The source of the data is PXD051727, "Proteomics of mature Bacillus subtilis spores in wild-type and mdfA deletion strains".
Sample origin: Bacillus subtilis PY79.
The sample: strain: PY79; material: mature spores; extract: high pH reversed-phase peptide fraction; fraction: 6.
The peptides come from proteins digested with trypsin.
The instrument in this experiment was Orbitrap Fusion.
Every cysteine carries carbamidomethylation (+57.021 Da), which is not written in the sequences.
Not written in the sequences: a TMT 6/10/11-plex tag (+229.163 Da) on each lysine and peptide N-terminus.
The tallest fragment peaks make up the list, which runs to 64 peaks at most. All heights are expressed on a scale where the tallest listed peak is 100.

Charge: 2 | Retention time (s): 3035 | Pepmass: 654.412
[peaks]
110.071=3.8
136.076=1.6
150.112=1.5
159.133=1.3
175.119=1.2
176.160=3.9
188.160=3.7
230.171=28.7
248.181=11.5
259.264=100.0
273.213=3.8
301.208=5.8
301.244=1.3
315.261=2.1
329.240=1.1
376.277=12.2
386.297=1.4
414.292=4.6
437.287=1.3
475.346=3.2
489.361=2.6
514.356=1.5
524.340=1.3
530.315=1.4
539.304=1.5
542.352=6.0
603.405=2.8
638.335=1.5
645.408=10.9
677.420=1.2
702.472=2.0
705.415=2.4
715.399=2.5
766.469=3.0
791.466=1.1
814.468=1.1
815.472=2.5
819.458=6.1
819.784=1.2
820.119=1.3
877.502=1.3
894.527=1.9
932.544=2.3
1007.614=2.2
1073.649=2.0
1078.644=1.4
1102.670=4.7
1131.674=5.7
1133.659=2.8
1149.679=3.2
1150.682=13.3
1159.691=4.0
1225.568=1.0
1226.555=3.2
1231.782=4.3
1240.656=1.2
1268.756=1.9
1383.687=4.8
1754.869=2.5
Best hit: ALQYNIK (0.90)
Formula: C55[13C]8H104N12[15N]2O15; Bond coverage: 6 of 6; Source protein: Alkaline phosphatase 3 (phoB, P19405); Protein positions: 452-458; Species: Bacillus subtilis; Measured neutral mass: 1306.809 Da; Order taken from the database: none
Peak identities: 136.076 imm(Y); 230.171 whole tag; 273.213 a1; 301.208 b1; 376.277 y1; 386.297 a2; 414.292 b2; 489.361 y2; 514.356 a3; 524.340 b3-H2O; 542.352 b3; 603.405 y3; 645.408 prec-H2O 2+; 677.420 a4; 705.415 b4; 766.469 y4; 791.466 a5; 819.458 b5; 877.502 y5-NH3; 894.527 y5; 932.544 b6; 1007.614 y6